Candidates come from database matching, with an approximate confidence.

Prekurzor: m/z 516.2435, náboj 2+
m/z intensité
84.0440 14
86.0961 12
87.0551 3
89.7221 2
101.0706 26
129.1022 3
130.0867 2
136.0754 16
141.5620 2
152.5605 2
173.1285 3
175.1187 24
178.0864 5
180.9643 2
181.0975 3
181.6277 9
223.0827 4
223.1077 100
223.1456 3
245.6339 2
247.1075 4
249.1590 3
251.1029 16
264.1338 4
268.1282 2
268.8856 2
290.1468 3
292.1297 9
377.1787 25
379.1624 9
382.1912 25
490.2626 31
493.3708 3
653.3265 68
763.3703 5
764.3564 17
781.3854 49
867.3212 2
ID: SYQYISDR
ID confidence: confident, 99%
Monoisotopic mass: 1030.4720 Da | Explained intensity: 88%
Peak annotations: Q-NH3 immonium 84.0440 | L/I immonium 86.0961 | Q immonium 101.0706 | Y immonium 136.0754 | y1 175.1187 | a2 223.1077 | y4(2+) 245.6339 | b2 251.1029 | int. YQ-CO 264.1338 | y2 290.1468 | int. YQ 292.1297 | y3 377.1787 | b3 379.1624 | y6-H2O(2+) 382.1912 | y4 490.2626 | y5 653.3265 | y6-H2O 763.3703 | y6-NH3 764.3564 | y6 781.3854

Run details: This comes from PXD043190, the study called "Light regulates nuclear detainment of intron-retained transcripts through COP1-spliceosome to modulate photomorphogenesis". The biological material was derived from Arabidopsis thaliana. Sample conditions: genotype: DCS1 overexpression (YFP tag); treatment: immunoprecipitation bait DCS1 (YFP tag). Enzymatic digestion was performed using trypsin. Mass spectrometer: Orbitrap Fusion. Fragmentation method: HCD.